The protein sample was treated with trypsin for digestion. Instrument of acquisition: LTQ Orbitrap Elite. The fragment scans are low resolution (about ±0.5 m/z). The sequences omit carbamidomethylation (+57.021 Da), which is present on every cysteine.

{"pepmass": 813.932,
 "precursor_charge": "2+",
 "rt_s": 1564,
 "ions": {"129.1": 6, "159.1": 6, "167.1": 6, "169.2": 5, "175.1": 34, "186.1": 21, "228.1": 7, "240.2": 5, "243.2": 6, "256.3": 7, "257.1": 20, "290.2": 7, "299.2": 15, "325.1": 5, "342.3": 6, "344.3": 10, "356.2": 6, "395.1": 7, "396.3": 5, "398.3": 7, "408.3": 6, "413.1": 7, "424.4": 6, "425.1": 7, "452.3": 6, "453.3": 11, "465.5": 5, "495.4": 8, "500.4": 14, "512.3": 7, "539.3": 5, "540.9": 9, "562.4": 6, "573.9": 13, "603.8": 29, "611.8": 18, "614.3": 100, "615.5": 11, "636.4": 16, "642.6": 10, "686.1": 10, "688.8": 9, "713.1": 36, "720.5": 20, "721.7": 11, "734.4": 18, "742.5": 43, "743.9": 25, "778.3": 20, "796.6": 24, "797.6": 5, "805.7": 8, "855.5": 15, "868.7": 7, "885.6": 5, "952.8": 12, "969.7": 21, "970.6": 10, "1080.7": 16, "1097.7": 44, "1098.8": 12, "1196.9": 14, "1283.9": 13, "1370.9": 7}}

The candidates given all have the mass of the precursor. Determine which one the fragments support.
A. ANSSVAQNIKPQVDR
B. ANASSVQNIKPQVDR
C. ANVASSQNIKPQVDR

Candidate B, ANASSVQNIKPQVDR.

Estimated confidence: 0.99
Fragment assignments: 169.2: b2-NH3, 175.1: y1, 186.1: b2, 240.2: b3-NH3, 257.1: b3, 290.2: y2, 344.3: b4, 413.1: b5-H2O, 512.3: b6-H2O, 614.3: y5, 615.5: y5 iso1, 642.6: y11²⁺, 686.1: y12²⁺, 742.5: y6, 855.5: y7, 885.6: b9, 969.7: y8, 970.6: y8 iso1, 1097.7: y9, 1098.8: y9 iso1, 1196.9: y10, 1283.9: y11, 1370.9: y12